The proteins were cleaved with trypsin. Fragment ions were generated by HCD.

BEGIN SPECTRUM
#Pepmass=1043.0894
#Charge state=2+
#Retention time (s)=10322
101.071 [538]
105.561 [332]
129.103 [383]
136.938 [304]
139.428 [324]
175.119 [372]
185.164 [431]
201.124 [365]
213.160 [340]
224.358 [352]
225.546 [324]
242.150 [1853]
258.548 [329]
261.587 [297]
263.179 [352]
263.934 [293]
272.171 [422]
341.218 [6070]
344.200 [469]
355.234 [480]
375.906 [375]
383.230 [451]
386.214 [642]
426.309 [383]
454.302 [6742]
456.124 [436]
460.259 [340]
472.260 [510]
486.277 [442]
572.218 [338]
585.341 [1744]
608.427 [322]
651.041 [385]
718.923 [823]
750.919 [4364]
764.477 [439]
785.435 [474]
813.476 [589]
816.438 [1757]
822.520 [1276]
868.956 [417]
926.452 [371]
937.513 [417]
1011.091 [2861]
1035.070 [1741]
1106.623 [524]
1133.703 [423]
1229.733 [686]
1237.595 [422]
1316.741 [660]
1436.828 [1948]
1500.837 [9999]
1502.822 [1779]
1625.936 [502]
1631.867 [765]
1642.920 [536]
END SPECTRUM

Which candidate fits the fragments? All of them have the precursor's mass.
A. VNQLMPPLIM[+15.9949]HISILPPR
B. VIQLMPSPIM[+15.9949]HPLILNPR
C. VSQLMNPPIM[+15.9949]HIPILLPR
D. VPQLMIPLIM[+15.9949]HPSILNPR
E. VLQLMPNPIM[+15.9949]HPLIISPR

Answer: B (VIQLMPSPIM[+15.9949]HPLILNPR).

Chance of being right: 0.99
Annotated peaks: {"y1": 175.119, "y2": 272.171, "y3": 386.214, "y7": 822.520, "y9": 1106.623, "y11": 1316.741, "y13": 1500.837, "y13++": 750.919, "y14": 1631.867, "y14++": 816.438, "b2": 213.160, "b3": 341.218, "b4": 454.302, "b5": 585.341, "y13-CH4SO": 1436.828, "y13-CH4SO++": 718.923, "b14-NH3++": 785.435, "a2": 185.164, "a4": 426.309, "parent-CH4SO++": 1011.091, "internal IQ": 242.150, "internal IQL": 355.234, "internal IQLM": 486.277, "imm Q": 101.071}